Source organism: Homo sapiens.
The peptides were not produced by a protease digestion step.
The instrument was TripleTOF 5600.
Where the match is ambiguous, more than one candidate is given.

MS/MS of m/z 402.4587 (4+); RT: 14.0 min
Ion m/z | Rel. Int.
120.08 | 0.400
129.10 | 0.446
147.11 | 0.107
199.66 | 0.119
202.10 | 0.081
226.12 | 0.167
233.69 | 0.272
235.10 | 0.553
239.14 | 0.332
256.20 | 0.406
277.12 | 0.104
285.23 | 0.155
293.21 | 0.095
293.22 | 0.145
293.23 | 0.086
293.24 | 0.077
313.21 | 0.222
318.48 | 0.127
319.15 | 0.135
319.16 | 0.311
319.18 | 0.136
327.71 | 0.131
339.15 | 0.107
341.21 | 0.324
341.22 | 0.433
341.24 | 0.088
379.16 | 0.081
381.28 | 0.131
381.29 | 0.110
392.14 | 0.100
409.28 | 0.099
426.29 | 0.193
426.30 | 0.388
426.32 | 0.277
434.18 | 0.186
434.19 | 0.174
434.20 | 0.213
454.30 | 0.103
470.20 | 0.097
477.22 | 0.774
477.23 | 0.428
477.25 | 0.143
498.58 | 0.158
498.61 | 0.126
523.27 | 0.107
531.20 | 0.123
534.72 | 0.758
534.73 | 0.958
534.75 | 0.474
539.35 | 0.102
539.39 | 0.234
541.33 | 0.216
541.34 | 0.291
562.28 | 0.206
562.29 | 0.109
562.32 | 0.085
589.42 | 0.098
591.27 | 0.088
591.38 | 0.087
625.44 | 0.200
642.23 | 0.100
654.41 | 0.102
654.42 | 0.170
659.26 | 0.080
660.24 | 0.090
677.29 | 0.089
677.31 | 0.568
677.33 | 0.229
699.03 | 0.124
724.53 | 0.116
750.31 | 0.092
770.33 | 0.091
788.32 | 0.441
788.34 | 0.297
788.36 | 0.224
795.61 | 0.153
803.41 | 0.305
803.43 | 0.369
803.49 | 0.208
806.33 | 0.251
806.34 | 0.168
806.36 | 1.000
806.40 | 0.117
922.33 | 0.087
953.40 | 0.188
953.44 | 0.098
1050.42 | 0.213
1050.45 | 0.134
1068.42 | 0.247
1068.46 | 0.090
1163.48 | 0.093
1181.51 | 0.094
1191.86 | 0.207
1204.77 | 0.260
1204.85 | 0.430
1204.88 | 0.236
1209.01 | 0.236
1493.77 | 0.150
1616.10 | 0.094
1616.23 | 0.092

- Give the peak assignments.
  147.11 -> y1 +K, 319.16 -> y3 +GD, 434.19 -> y4 +D, 562.28 -> y5 +K, 677.31 -> y6 +D, 339.15 -> y6(2+), 806.34 -> y7 +E, 953.40 -> y8 +F, 477.22 -> y8(2+), 318.48 -> y8(3+), 1068.46 -> y9 +D, 534.73 -> y9(2+), 591.27 -> y10(2+) +L, 1493.77 -> y13 +KAL, 498.58 -> y13(3+), 426.30 -> b4, 539.39 -> b5 +L, 654.42 -> b6 +D, 327.71 -> b6(2+), 129.10 -> y1-18, 788.34 -> y7-18, 1050.45 -> y9-18, 409.28 -> b4-17, 285.23 -> a3, 392.14 -> int(DFE), 120.08 -> imm. F

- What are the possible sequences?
  LKALLDFEDKDGDK, probability 0.99

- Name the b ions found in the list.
  b4, b5 and b6.

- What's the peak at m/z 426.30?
  That's b4 at m/z 426.30, in other words the first 4 residues (LKAL), charge 1+.

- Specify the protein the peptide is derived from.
  Major vault protein (MVP, Q14764), residues 123 to 136.